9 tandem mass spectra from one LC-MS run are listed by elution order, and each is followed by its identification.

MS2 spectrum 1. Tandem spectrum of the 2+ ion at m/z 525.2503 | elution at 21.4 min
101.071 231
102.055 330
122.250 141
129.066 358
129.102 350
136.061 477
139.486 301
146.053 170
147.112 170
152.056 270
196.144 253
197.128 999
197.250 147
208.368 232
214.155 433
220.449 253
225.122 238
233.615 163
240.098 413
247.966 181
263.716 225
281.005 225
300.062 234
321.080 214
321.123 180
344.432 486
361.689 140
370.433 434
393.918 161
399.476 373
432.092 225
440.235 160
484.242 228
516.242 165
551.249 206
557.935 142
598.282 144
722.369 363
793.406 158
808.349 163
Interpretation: QLEQEQM[+15.9949]K
Chance of being right: 90%
Alternatives: -
Calculated monoisotopic mass: 1048.4859 Da | Error: +0.1 ppm | Share of listed intensity explained: 21%
Marked peaks:
101.071 231 a1
102.055 330 immonium E
122.250 141 n/a
129.066 358 n/a
129.102 350 y1-H2O
136.061 477 n/a
139.486 301 n/a
146.053 170 n/a
147.112 170 y1
152.056 270 n/a
196.144 253 n/a
197.128 999 n/a
197.250 147 n/a
208.368 232 n/a
214.155 433 a2
220.449 253 n/a
225.122 238 b2-NH3
233.615 163 n/a
240.098 413 n/a
247.966 181 n/a
263.716 225 n/a
281.005 225 n/a
300.062 234 n/a
321.080 214 n/a
321.123 180 n/a
344.432 486 n/a
361.689 140 n/a
370.433 434 n/a
393.918 161 n/a
399.476 373 n/a
432.092 225 n/a
440.235 160 n/a
484.242 228 n/a
516.242 165 precursor-H2O^2
551.249 206 y4
557.935 142 n/a
598.282 144 n/a
722.369 363 n/a
793.406 158 n/a
808.349 163 y6

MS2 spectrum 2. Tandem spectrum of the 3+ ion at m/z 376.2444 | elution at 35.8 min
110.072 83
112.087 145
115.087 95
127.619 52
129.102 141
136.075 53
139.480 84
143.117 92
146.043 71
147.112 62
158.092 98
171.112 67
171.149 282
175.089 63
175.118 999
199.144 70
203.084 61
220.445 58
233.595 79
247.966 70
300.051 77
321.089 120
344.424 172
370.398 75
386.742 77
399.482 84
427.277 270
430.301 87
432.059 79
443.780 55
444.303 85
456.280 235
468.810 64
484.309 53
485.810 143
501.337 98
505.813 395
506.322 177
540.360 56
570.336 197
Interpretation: VVRNTLLRR
Chance of being right: 99%
Alternatives: -
Calculated monoisotopic mass: 1125.7095 Da | Error: +1.7 ppm | Share of listed intensity explained: 55%
Marked peaks:
110.072 83 n/a
112.087 145 immonium R-NH3
115.087 95 n/a
127.619 52 n/a
129.102 141 n/a
136.075 53 n/a
139.480 84 n/a
143.117 92 n/a
146.043 71 n/a
147.112 62 n/a
158.092 98 y1-NH3
171.112 67 n/a
171.149 282 a2
175.089 63 n/a
175.118 999 y1
199.144 70 b2
203.084 61 n/a
220.445 58 n/a
233.595 79 n/a
247.966 70 n/a
300.051 77 n/a
321.089 120 n/a
344.424 172 n/a
370.398 75 n/a
386.742 77 y6^2
399.482 84 n/a
427.277 270 y3-NH3
430.301 87 n/a
432.059 79 n/a
443.780 55 n/a
444.303 85 y3
456.280 235 y7-NH3^2
468.810 64 n/a
484.309 53 n/a
485.810 143 n/a
501.337 98 n/a
505.813 395 y8-NH3^2
506.322 177 n/a
540.360 56 y4-NH3
570.336 197 b5

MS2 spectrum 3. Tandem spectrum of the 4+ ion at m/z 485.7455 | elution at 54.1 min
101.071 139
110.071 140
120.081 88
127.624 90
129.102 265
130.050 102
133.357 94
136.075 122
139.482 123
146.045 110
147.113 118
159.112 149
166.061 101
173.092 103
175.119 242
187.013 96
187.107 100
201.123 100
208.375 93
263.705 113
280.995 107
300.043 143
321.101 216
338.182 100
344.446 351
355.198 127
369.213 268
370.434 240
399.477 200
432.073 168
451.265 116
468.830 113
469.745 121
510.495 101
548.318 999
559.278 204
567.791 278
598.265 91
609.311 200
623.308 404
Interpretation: SGGGVRRGFEGGQM[+15.9949]PLYR
Chance of being right: 90%
Alternatives: -
Calculated monoisotopic mass: 1938.9483 Da | Error: +2.4 ppm | Share of listed intensity explained: 38%
Marked peaks:
101.071 139 immonium Q
110.071 140 n/a
120.081 88 immonium F
127.624 90 n/a
129.102 265 n/a
130.050 102 n/a
133.357 94 n/a
136.075 122 immonium Y
139.482 123 n/a
146.045 110 n/a
147.113 118 n/a
159.112 149 n/a
166.061 101 n/a
173.092 103 n/a
175.119 242 y1
187.013 96 n/a
187.107 100 n/a
201.123 100 n/a
208.375 93 n/a
263.705 113 n/a
280.995 107 n/a
300.043 143 n/a
321.101 216 n/a
338.182 100 y2
344.446 351 n/a
355.198 127 b8-H2O^2
369.213 268 n/a
370.434 240 n/a
399.477 200 n/a
432.073 168 n/a
451.265 116 y3
468.830 113 n/a
469.745 121 precursor-CH4SO^4
510.495 101 n/a
548.318 999 y4
559.278 204 b12^2
567.791 278 n/a
598.265 91 n/a
609.311 200 n/a
623.308 404 b13^2

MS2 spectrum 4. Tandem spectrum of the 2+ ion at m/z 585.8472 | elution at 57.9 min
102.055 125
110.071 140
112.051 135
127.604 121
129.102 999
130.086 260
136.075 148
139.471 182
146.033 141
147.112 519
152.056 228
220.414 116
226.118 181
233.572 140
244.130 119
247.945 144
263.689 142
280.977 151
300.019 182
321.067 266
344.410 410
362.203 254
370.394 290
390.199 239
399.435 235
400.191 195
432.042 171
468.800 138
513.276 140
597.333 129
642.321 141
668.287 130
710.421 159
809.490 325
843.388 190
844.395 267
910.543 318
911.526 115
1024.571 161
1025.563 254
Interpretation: RPEITLVTNK
Chance of being right: 99%
Alternatives: -
Calculated monoisotopic mass: 1169.6768 Da | Error: +2.6 ppm | Share of listed intensity explained: 39%
Marked peaks:
102.055 125 immonium E
110.071 140 n/a
112.051 135 n/a
127.604 121 n/a
129.102 999 y1-H2O
130.086 260 y1-NH3
136.075 148 n/a
139.471 182 n/a
146.033 141 n/a
147.112 519 y1
152.056 228 n/a
220.414 116 n/a
226.118 181 n/a
233.572 140 n/a
244.130 119 y2-NH3
247.945 144 n/a
263.689 142 n/a
280.977 151 n/a
300.019 182 n/a
321.067 266 n/a
344.410 410 n/a
362.203 254 y3
370.394 290 n/a
390.199 239 n/a
399.435 235 n/a
400.191 195 n/a
432.042 171 n/a
468.800 138 n/a
513.276 140 n/a
597.333 129 b5
642.321 141 n/a
668.287 130 n/a
710.421 159 b6
809.490 325 b7
843.388 190 n/a
844.395 267 n/a
910.543 318 b8
911.526 115 n/a
1024.571 161 b9
1025.563 254 n/a
Likely co-fragmented peptide: RQDIESNLQYDAGDK/3 at m/z 584.61, with 390.199 [y4], 400.191 [b3], 513.276 [b4], 642.321 [b5], 668.287 [y6]

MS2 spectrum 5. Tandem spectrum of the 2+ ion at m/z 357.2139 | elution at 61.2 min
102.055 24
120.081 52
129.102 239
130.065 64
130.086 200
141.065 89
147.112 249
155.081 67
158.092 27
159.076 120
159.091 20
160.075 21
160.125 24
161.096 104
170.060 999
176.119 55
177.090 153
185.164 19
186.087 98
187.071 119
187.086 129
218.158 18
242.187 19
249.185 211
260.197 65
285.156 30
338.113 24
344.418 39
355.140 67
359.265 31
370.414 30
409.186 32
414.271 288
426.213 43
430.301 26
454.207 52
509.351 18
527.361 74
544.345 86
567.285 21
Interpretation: GEIPGLK
Chance of being right: 95%
Alternatives: -
Calculated monoisotopic mass: 712.4119 Da | Error: +1.8 ppm | Share of listed intensity explained: 34%
Marked peaks:
102.055 24 immonium E
120.081 52 n/a
129.102 239 y1-H2O
130.065 64 n/a
130.086 200 y1-NH3
141.065 89 n/a
147.112 249 y1
155.081 67 n/a
158.092 27 n/a
159.076 120 a2
159.091 20 n/a
160.075 21 n/a
160.125 24 n/a
161.096 104 n/a
170.060 999 n/a
176.119 55 n/a
177.090 153 n/a
185.164 19 n/a
186.087 98 n/a
187.071 119 b2
187.086 129 n/a
218.158 18 n/a
242.187 19 y2-H2O
249.185 211 n/a
260.197 65 y2
285.156 30 n/a
338.113 24 n/a
344.418 39 n/a
355.140 67 n/a
359.265 31 n/a
370.414 30 n/a
409.186 32 n/a
414.271 288 y4
426.213 43 n/a
430.301 26 n/a
454.207 52 n/a
509.351 18 n/a
527.361 74 y5
544.345 86 n/a
567.285 21 n/a

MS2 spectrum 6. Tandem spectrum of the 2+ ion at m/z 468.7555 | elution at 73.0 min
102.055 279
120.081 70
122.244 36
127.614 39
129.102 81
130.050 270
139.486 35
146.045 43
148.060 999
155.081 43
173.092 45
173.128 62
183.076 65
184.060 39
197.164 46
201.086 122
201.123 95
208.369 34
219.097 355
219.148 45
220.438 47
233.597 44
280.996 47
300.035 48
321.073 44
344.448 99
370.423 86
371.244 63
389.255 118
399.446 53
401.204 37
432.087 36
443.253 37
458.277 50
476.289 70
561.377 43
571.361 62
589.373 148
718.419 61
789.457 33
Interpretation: KFISIEAE
Chance of being right: 99%
Alternatives: -
Calculated monoisotopic mass: 935.4964 Da | Error: +0.1 ppm | Share of listed intensity explained: 74%
Marked peaks:
102.055 279 immonium E
120.081 70 immonium F
122.244 36 n/a
127.614 39 n/a
129.102 81 n/a
130.050 270 y1-H2O
139.486 35 n/a
146.045 43 n/a
148.060 999 y1
155.081 43 n/a
173.092 45 n/a
173.128 62 int. IS-CO
183.076 65 n/a
184.060 39 n/a
197.164 46 n/a
201.086 122 y2-H2O
201.123 95 int. IS
208.369 34 n/a
219.097 355 y2
219.148 45 n/a
220.438 47 n/a
233.597 44 n/a
280.996 47 n/a
300.035 48 n/a
321.073 44 n/a
344.448 99 n/a
370.423 86 n/a
371.244 63 b3-H2O
389.255 118 b3
399.446 53 n/a
401.204 37 int. SIEA
432.087 36 n/a
443.253 37 int. ISIE
458.277 50 b4-H2O
476.289 70 b4
561.377 43 a5
571.361 62 b5-H2O
589.373 148 b5
718.419 61 b6
789.457 33 b7

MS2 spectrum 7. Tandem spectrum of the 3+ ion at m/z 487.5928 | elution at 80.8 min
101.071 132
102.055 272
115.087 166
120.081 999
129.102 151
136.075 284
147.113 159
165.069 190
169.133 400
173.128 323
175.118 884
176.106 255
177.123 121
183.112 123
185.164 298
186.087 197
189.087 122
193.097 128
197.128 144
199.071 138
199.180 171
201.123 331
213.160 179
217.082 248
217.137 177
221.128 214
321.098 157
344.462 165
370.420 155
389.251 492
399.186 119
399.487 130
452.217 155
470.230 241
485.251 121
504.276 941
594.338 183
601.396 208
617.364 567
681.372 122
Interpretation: ISELSEGQIDTLR
Chance of being right: 90%
Alternatives: -
Calculated monoisotopic mass: 1459.7518 Da | Error: +3.2 ppm | Share of listed intensity explained: 38%
Marked peaks:
101.071 132 immonium Q
102.055 272 immonium E
115.087 166 n/a
120.081 999 n/a
129.102 151 n/a
136.075 284 n/a
147.113 159 n/a
165.069 190 n/a
169.133 400 n/a
173.128 323 a2
175.118 884 y1
176.106 255 n/a
177.123 121 n/a
183.112 123 b2-H2O
185.164 298 n/a
186.087 197 n/a
189.087 122 n/a
193.097 128 n/a
197.128 144 n/a
199.071 138 n/a
199.180 171 n/a
201.123 331 b2
213.160 179 n/a
217.082 248 n/a
217.137 177 n/a
221.128 214 n/a
321.098 157 n/a
344.462 165 n/a
370.420 155 n/a
389.251 492 y3
399.186 119 n/a
399.487 130 n/a
452.217 155 n/a
470.230 241 n/a
485.251 121 n/a
504.276 941 y4
594.338 183 n/a
601.396 208 n/a
617.364 567 y5
681.372 122 n/a

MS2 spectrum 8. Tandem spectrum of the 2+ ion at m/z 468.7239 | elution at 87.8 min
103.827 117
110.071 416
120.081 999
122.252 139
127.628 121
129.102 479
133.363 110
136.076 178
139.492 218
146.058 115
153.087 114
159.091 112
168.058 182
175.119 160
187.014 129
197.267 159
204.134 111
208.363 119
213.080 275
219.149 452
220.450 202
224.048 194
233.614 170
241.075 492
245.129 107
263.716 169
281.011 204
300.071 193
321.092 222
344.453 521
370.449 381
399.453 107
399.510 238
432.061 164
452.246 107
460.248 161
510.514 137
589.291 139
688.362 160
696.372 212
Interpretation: CHPFFTGK
Chance of being right: 90%
Alternatives: -
Calculated monoisotopic mass: 935.4324 Da | Error: +0.9 ppm | Share of listed intensity explained: 34%
Marked peaks:
103.827 117 n/a
110.071 416 immonium H
120.081 999 immonium F
122.252 139 n/a
127.628 121 n/a
129.102 479 y1-H2O
133.363 110 n/a
136.076 178 n/a
139.492 218 n/a
146.058 115 n/a
153.087 114 n/a
159.091 112 n/a
168.058 182 n/a
175.119 160 n/a
187.014 129 n/a
197.267 159 n/a
204.134 111 y2
208.363 119 n/a
213.080 275 a2
219.149 452 n/a
220.450 202 n/a
224.048 194 n/a
233.614 170 n/a
241.075 492 b2
245.129 107 n/a
263.716 169 n/a
281.011 204 n/a
300.071 193 n/a
321.092 222 n/a
344.453 521 n/a
370.449 381 n/a
399.453 107 n/a
399.510 238 n/a
432.061 164 n/a
452.246 107 y4
460.248 161 n/a
510.514 137 n/a
589.291 139 n/a
688.362 160 n/a
696.372 212 y6

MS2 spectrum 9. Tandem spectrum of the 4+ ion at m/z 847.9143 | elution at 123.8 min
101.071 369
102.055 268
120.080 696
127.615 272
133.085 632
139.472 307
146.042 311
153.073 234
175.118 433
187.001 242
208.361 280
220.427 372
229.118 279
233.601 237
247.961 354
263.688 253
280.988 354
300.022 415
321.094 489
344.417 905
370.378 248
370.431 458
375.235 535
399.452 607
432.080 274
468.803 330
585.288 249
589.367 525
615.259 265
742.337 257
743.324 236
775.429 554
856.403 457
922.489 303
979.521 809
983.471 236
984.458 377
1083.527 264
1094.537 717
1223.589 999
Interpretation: NAQGELEIQVGDEVDVALDAVEDGFGETLLSR
Chance of being right: 90%
Alternatives: -
Calculated monoisotopic mass: 3387.6318 Da | Error: -1.1 ppm | Share of listed intensity explained: 41%
Marked peaks:
101.071 369 immonium Q
102.055 268 immonium E
120.080 696 immonium F
127.615 272 n/a
133.085 632 n/a
139.472 307 n/a
146.042 311 n/a
153.073 234 n/a
175.118 433 y1
187.001 242 n/a
208.361 280 n/a
220.427 372 n/a
229.118 279 n/a
233.601 237 n/a
247.961 354 n/a
263.688 253 n/a
280.988 354 n/a
300.022 415 n/a
321.094 489 n/a
344.417 905 n/a
370.378 248 n/a
370.431 458 n/a
375.235 535 y3
399.452 607 n/a
432.080 274 n/a
468.803 330 n/a
585.288 249 n/a
589.367 525 y5
615.259 265 n/a
742.337 257 b7
743.324 236 n/a
775.429 554 y7
856.403 457 n/a
922.489 303 y8
979.521 809 y9
983.471 236 b9
984.458 377 n/a
1083.527 264 n/a
1094.537 717 y10
1223.589 999 y11

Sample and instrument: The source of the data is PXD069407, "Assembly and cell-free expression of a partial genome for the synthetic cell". A multicistronic plasmid carrying several genes relevant to a synthetic cell, forming a partial minimal genome, was expressed in the recombinant PURE cell-free system. Experimental condition: material: cell-free expression reaction (PURE system); time: 16 h at 37 °C; extract: tryptic digest. Proteolysis: trypsin. MS instrument: Q Exactive.